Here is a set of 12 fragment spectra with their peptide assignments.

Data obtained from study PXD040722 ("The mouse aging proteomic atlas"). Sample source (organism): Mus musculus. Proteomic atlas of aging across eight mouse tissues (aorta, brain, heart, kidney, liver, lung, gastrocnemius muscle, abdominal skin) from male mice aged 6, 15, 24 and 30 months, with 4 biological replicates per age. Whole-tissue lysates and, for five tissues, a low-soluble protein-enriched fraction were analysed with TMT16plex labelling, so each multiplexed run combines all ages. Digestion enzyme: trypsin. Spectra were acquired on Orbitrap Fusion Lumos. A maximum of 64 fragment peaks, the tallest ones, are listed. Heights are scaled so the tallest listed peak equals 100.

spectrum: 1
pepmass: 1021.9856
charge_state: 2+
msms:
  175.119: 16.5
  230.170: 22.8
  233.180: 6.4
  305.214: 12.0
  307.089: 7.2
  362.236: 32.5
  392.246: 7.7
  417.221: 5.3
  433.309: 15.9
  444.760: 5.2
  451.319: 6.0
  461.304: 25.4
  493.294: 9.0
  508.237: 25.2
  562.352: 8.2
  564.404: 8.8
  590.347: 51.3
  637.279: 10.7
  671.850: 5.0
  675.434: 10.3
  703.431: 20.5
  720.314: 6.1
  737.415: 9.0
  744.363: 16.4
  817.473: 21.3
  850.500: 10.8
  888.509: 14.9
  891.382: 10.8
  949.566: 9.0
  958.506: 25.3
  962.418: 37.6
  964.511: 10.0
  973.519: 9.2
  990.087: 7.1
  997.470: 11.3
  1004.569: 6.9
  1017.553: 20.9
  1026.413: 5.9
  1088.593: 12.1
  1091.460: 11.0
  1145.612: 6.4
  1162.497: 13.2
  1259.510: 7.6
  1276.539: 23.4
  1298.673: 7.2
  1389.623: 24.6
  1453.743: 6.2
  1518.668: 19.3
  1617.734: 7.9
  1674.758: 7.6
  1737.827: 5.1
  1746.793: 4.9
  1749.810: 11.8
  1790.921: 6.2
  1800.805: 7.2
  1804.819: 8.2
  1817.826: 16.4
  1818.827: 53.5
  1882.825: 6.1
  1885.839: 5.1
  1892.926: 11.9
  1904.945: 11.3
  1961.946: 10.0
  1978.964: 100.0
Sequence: [+304.2071]-GVEINAEAGNM[+15.9949]EAIC[+45.9877]R (90%)
Peak labels: b3 at 590.347 | y9-CH4SO at 962.418 | b1 at 362.236 | b2 at 461.304 | y4 at 508.237 | y13-CH4SO at 1389.623 | y12-CH4SO at 1276.539 | b5 at 817.473 | b7 at 1017.553 | b4 at 703.431 | y14-CH4SO at 1518.668 | y1 at 175.119 | a2 at 433.309 | b6 at 888.509 | y11-CH4SO at 1162.497 | b8 at 1088.593 | cleaved tag at 305.214 | y10-CH4SO at 1091.460 | y8-CH4SO at 891.382 | y5 at 637.279 | a4 at 675.434 | a3 at 562.352 | y15-CH4SO at 1617.734 | y2-NH3 at 307.089 | b9 at 1145.612 | y6-CH4SO at 720.314 | y9 at 1026.413

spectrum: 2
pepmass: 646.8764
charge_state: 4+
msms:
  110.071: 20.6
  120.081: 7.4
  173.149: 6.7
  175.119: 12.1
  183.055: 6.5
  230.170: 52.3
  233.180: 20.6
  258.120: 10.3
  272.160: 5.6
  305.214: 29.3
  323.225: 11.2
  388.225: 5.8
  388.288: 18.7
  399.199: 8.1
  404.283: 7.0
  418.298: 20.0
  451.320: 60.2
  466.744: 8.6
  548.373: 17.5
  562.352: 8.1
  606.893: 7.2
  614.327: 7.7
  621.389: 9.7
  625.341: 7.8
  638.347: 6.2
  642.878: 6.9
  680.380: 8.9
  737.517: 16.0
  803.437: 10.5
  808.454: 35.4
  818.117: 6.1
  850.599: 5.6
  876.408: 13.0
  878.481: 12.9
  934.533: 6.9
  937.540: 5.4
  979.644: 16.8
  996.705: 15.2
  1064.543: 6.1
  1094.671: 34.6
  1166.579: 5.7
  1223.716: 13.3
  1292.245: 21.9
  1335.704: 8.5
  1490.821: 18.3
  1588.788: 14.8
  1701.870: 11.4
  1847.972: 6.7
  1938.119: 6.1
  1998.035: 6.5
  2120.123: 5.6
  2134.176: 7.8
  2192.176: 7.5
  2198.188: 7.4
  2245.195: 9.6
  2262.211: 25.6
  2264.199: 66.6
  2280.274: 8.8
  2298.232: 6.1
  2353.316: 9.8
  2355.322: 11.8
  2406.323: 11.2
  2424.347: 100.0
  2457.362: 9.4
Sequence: [+304.2071]-K[+304.2071]LEDEC[+45.9877]SELK[+304.2071]K[+304.2071] (90%)
Peak labels: y1 at 451.320 | b4 at 1094.671 | cleaved tag at 305.214 | y7 at 1490.821 | b3 at 979.644 | b1 at 737.517 | y3 at 996.705 | b8 at 1588.788 | b5 at 1223.716 | b9 at 1701.870 | y8++ at 803.437 | b10 at 2134.176 | y5++ at 606.893 | y10 at 1847.972 | b2 at 850.599

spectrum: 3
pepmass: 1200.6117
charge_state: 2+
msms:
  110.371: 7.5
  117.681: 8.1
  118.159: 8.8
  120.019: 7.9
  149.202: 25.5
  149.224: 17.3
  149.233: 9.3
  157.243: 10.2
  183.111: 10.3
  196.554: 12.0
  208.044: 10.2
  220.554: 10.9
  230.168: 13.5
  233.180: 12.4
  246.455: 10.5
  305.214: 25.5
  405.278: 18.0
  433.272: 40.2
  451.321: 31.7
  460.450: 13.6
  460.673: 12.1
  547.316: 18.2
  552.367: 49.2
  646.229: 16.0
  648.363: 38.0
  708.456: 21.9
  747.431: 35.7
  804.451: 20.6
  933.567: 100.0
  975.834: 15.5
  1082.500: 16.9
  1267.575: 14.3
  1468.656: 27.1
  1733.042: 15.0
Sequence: [+304.2071]-QNTVGC[+45.9877]GAEGAEPQGVTK[+304.2071] (90%)
Peak labels: y6 at 933.567 | y2 at 552.367 | b1 at 433.272 | b3 at 648.363 | b4 at 747.431 | y1 at 451.321 | cleaved tag at 305.214 | y4 at 708.456 | b5 at 804.451 | b2 at 547.316 | a1 at 405.278 | b10 at 1267.575

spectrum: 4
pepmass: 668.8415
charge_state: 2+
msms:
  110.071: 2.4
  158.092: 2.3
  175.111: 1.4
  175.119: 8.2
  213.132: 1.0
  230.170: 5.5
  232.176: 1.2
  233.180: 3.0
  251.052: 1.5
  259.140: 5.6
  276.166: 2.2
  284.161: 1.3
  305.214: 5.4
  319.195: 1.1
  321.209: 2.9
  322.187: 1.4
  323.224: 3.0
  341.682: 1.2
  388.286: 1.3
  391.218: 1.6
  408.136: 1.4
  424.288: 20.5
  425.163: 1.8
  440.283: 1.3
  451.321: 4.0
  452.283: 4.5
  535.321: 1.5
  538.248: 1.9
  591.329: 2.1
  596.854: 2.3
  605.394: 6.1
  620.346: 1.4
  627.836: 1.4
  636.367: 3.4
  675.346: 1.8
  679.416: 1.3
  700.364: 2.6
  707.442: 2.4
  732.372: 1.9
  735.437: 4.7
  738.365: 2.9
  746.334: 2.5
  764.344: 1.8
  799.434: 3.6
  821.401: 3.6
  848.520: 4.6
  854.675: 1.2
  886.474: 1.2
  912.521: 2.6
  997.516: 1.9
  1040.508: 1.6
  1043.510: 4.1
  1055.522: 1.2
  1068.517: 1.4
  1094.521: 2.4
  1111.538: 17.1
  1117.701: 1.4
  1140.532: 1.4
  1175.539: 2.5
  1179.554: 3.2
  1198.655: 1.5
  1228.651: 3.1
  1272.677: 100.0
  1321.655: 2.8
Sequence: [+304.2071]-FM[+15.9949]TVLC[+45.9877]TR (90%)
Peak labels: a1 at 424.288 | y1 at 175.119 | y2-NH3 at 259.140 | cleaved tag at 305.214 | b4-CH4SO at 735.437 | b5-CH4SO at 848.520 | b1 at 452.283 | b6-H2O at 1043.510 | b4 at 799.434 | y7-CH4SO at 821.401 | b3-CH4SO at 636.367 | y6 at 738.365 | b5 at 912.521 | b3 at 700.364 | y1-NH3 at 158.092 | y2 at 276.166 | y4 at 538.248 | b6-CH4SO at 997.516 | y3 at 425.163 | b2-CH4SO at 535.321 | y3-NH3 at 408.136

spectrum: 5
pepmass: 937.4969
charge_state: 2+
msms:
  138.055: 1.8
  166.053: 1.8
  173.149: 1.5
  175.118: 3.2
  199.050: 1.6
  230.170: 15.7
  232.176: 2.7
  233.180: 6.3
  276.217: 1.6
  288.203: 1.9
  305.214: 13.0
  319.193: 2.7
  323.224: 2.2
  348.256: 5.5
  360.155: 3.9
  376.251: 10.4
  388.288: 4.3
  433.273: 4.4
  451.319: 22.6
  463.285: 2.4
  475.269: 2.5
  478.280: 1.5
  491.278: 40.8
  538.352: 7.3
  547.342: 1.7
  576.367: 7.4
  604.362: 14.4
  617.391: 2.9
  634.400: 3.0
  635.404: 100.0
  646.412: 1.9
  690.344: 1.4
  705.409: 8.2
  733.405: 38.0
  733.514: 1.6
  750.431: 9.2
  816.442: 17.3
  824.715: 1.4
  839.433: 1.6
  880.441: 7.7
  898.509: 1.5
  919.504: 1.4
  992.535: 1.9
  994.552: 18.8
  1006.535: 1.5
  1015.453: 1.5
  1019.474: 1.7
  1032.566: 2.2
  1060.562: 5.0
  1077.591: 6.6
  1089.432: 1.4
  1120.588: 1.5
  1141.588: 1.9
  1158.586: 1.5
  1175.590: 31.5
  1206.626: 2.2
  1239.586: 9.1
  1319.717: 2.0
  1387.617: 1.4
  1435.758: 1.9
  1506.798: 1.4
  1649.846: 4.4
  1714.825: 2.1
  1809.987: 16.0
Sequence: (tmtpro)-ADIEM(ox)PFDPSK(tmtpro) (99%)
Peak labels: y3 at 635.404 | b2 at 491.278 | b4 at 733.405 | b8-CH4SO at 1175.590 | y1 at 451.319 | y6 at 994.552 | b5-CH4SO at 816.442 | b3 at 604.362 | cleaved tag at 305.214 | b1 at 376.251 | y4 at 750.431 | b8 at 1239.586 | a4 at 705.409 | b5 at 880.441 | a3 at 576.367 | y2 at 538.352 | y7-CH4SO at 1077.591 | a1 at 348.256 | b7-CH4SO at 1060.562 | int PFD at 360.155 | y3-H2O at 617.391 | a2 at 463.285 | y8-CH4SO at 1206.626 | y9-CH4SO at 1319.717 | y7 at 1141.588

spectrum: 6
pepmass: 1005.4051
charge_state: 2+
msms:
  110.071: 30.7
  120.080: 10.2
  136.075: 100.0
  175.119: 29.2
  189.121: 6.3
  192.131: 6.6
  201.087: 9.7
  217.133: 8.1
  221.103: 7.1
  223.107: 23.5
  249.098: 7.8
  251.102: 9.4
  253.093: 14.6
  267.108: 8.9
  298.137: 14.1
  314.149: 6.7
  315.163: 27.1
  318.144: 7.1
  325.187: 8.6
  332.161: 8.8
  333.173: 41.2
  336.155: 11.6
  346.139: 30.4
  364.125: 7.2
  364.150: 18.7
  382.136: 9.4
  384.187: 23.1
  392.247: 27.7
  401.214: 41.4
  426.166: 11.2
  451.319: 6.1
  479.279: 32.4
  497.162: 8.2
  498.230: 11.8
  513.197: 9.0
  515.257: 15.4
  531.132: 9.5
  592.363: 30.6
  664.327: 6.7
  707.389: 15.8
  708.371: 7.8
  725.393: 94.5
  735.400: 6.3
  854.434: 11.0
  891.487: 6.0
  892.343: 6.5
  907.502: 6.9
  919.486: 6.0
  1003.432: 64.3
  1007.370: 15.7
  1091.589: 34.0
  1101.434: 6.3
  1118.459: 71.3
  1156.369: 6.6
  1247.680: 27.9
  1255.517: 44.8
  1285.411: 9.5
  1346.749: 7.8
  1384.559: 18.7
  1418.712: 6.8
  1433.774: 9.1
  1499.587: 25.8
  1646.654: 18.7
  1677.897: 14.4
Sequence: [+42.0106]-ASYFDEHDC[+45.9877]EPLNPER (90%)
Peak labels: immonium Y at 136.075 | y6 at 725.393 | y9 at 1118.459 | y8 at 1003.432 | y10 at 1255.517 | y3 at 401.214 | immonium H at 110.071 | b3-H2O at 346.139 | y1 at 175.119 | y12 at 1499.587 | int SY-CO at 223.107 | y3-NH3 at 384.187 | b3 at 364.150 | y13 at 1646.654 | y11 at 1384.559 | y6-H2O at 707.389 | b8 at 1007.370 | y4 at 515.257 | int HD at 253.093 | y4-NH3 at 498.230 | a3 at 336.155 | int YFD at 426.166 | y7 at 854.434 | immonium F at 120.080 | b2 at 201.087 | int EHDC[+45.9877] at 531.132 | b10 at 1285.411 | int SY at 251.102 | int DEH at 382.136 | int SYFD at 513.197 | int EH at 267.108 | int PLN at 325.187 | int DEHD at 497.162 | int EH-H2O at 249.098 | y6-NH3 at 708.371 | int DEH-H2O at 364.125 | b9 at 1156.369 | b7 at 892.343 | y9-NH3 at 1101.434

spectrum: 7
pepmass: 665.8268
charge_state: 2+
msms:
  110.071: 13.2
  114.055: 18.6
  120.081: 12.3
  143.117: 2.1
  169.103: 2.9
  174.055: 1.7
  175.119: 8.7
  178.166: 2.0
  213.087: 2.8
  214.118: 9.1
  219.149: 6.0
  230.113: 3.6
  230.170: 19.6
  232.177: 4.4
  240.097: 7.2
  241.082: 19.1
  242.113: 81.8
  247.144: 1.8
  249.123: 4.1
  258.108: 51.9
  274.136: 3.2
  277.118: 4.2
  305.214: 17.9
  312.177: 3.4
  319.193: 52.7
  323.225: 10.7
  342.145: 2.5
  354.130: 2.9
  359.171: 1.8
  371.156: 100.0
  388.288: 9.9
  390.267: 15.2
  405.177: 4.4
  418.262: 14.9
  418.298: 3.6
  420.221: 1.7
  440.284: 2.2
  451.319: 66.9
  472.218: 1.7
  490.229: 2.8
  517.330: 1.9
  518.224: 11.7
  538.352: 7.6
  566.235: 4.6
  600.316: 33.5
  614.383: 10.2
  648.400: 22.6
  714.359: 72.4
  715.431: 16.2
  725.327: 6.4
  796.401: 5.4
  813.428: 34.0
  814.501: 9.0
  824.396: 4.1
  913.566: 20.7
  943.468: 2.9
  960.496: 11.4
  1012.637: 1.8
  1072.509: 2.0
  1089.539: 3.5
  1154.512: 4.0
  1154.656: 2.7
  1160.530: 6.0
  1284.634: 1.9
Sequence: [+42.0106]-AQEFVNC[+45.9877]K[+304.2071] (90%)
Peak labels: b3 at 371.156 | b2 at 242.113 | y3 at 714.359 | y1 at 451.319 | int QE at 258.108 | y4 at 813.428 | y2 at 600.316 | b1 at 114.055 | cleaved tag at 305.214 | immonium F at 120.081 | b4 at 518.224 | y5 at 960.496 | a2 at 214.118 | int QE-H2O at 240.097 | int FV-CO at 219.149 | y4-NH3 at 796.401 | int QEF at 405.177 | int EF at 277.118 | int EF-CO at 249.123 | int QE-CO at 230.113 | y6 at 1089.539 | y5-NH3 at 943.468 | b3-NH3 at 354.130 | a4 at 490.229 | y6-NH3 at 1072.509 | int FV at 247.144

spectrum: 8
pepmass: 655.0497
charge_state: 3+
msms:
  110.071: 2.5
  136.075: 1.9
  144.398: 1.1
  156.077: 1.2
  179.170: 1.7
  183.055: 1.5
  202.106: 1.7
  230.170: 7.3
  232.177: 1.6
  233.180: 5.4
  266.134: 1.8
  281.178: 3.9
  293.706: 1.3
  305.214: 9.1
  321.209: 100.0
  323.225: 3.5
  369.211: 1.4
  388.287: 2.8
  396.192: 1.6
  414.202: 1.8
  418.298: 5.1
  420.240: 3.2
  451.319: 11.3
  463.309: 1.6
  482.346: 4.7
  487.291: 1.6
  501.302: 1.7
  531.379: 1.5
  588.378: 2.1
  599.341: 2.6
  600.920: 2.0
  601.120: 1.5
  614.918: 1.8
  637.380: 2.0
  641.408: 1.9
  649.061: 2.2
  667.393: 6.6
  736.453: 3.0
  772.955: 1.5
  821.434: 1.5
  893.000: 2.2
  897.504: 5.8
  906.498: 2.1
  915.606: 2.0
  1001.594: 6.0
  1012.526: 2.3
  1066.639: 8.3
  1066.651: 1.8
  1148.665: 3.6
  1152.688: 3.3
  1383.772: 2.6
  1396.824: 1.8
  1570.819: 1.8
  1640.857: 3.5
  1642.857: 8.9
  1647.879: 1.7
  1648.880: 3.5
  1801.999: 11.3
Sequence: (tmtpro)-DVK(tmtpro)DMVSEK(tmtpro) (99%)
Peak labels: y1 at 451.319 | cleaved tag at 305.214 | b4 at 1066.639 | y3 at 667.393 | y5 at 897.504 | b1 at 420.240 | b7 at 1383.772 | b5++ at 599.341 | y6 at 1012.526 | b2-H2O at 501.302

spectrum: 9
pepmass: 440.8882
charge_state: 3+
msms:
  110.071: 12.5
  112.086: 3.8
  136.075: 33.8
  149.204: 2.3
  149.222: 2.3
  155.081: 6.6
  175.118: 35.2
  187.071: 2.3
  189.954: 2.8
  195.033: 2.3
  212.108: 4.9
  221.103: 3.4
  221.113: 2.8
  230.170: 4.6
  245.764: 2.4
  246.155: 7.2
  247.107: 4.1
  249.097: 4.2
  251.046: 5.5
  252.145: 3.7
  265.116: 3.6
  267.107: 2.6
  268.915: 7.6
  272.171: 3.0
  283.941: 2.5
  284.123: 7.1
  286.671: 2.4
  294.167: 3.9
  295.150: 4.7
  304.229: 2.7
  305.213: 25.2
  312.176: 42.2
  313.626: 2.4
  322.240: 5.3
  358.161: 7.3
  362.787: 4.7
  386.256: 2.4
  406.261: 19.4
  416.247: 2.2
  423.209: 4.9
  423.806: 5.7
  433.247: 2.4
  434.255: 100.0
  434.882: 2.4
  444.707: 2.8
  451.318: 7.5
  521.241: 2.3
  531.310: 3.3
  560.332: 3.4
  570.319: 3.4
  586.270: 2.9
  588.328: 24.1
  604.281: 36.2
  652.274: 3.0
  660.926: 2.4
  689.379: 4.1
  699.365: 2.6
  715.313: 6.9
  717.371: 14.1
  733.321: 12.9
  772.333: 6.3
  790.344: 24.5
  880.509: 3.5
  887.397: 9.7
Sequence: (tmtpro)-EPGEYEHR (99%)
Peak labels: b1 at 434.255 | y2 at 312.176 | y4 at 604.281 | y1 at 175.118 | immonium Y at 136.075 | cleaved tag at 305.213 | y6 at 790.344 | b3 at 588.328 | a1 at 406.261 | b4 at 717.371 | y5 at 733.321 | immonium H at 110.071 | y7 at 887.397 | y5-H2O++ at 358.161 | int PGE at 284.123 | y5-H2O at 715.313 | int PG at 155.081 | y6-H2O at 772.333 | y3-H2O at 423.209 | y3-H2O++ at 212.108 | y2-NH3 at 295.150 | int EH-H2O at 249.097 | a4 at 689.379 | y2-H2O at 294.167 | immonium R-NH3 at 112.086 | b3-H2O at 570.319 | a3 at 560.332 | b2 at 531.310 | y4-H2O at 586.270 | y3++ at 221.113 | int EH at 267.107 | b4-H2O at 699.365 | prec-H2O+++ at 434.882 | int GE at 187.071

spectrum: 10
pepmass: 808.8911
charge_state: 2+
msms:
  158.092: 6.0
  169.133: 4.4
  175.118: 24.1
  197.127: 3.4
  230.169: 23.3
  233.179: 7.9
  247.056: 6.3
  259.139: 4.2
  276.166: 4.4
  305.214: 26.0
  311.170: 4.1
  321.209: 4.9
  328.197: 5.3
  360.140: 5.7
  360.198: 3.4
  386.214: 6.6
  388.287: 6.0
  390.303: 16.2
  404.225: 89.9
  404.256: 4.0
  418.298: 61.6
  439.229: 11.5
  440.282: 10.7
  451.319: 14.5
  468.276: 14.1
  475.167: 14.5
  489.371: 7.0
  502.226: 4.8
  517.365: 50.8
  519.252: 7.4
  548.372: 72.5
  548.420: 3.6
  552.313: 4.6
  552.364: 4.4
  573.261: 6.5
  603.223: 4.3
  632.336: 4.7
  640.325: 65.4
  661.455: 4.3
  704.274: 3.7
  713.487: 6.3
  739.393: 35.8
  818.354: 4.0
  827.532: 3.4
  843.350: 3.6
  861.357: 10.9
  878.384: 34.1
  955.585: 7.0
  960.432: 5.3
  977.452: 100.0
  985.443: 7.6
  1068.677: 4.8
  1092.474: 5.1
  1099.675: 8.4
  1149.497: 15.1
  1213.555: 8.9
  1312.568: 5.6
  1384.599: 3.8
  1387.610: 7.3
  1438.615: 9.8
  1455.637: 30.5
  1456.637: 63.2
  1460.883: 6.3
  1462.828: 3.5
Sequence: [+304.2071]-YGDVPC[+45.9877]LDQTR (90%)
Peak labels: y8 at 977.452 | y3 at 404.225 | b3 at 640.325 | b4 at 739.393 | y7 at 878.384 | cleaved tag at 305.214 | y1 at 175.118 | y10 at 1149.497 | int PC[+45.9877]LD at 475.167 | b1 at 468.276 | y7-NH3 at 861.357 | a1 at 440.282 | b8 at 1213.555 | b6 at 985.443 | y4 at 519.252 | y3-H2O at 386.214 | int PC[+45.9877] at 247.056 | y1-NH3 at 158.092 | int PC[+45.9877]L at 360.140 | y8-NH3 at 960.432 | y9 at 1092.474 | y4-NH3 at 502.226 | y5 at 632.336 | int VP-CO at 169.133 | y2 at 276.166 | int PC[+45.9877]LDQ at 603.223 | y2-NH3 at 259.139 | int PC[+45.9877]LDQT at 704.274 | int VP at 197.127

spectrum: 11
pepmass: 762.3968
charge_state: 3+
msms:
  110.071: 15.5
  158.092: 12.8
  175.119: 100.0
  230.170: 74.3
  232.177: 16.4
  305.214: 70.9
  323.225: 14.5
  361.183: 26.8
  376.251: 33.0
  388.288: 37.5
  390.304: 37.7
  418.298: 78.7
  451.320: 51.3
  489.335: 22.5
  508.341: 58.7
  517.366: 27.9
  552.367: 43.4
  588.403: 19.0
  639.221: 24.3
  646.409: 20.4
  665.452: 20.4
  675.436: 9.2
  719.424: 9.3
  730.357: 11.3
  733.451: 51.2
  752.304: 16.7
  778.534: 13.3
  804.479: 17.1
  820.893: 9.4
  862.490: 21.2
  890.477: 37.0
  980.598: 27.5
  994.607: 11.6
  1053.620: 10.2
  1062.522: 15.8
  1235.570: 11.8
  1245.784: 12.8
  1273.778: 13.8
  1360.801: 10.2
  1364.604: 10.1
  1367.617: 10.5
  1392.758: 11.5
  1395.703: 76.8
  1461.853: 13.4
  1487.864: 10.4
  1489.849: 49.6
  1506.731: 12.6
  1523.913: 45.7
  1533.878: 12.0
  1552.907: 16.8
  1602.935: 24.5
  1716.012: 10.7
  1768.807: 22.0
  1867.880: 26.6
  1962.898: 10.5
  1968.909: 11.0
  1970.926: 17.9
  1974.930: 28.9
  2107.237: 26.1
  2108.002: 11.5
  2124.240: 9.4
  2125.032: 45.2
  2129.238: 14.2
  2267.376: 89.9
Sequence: [+304.2071]-IVEDEPNK[+304.2071]IC[+45.9877]EADR (90%)
Peak labels: y1 at 175.119 | b1 at 418.298 | y9 at 1395.703 | cleaved tag at 305.214 | a1 at 390.304 | b5 at 890.477 | b2 at 517.366 | y3 at 361.183 | y13 at 1867.880 | y5 at 639.221 | y12 at 1768.807 | b3 at 646.409 | y6 at 752.304 | y1-NH3 at 158.092 | y10-H2O at 1506.731 | b8 at 1533.878

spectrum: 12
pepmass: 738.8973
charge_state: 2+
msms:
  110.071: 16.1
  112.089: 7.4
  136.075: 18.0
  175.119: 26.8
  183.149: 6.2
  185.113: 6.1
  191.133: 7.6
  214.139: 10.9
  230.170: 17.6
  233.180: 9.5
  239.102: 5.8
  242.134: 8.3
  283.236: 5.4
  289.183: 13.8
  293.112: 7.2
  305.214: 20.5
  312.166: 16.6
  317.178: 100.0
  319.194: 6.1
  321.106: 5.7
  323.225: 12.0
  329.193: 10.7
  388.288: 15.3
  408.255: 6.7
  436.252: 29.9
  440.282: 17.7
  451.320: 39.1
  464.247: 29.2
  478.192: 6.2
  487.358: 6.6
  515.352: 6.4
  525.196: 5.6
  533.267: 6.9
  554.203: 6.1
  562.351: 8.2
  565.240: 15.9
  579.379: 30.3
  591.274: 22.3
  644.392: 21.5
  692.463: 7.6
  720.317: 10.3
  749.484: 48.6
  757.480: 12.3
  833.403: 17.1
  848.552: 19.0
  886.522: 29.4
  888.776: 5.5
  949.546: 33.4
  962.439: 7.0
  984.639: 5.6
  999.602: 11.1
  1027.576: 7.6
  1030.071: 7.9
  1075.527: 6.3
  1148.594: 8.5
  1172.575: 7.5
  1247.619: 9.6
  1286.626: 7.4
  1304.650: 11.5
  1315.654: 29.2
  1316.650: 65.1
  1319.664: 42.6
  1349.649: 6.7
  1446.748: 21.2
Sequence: [+304.2071]-PLELELC[+45.9877]PGR (90%)
Peak labels: b5 at 886.522 | y1 at 175.119 | y5 at 591.274 | b3 at 644.392 | cleaved tag at 305.214 | y7 at 833.403 | y3-NH3 at 312.166 | b4 at 757.480 | b6 at 999.602 | y3 at 329.193 | y6 at 720.317 | b7 at 1148.594 | y8 at 962.439 | a2 at 487.358 | b2 at 515.352 | y9 at 1075.527 | y4 at 478.192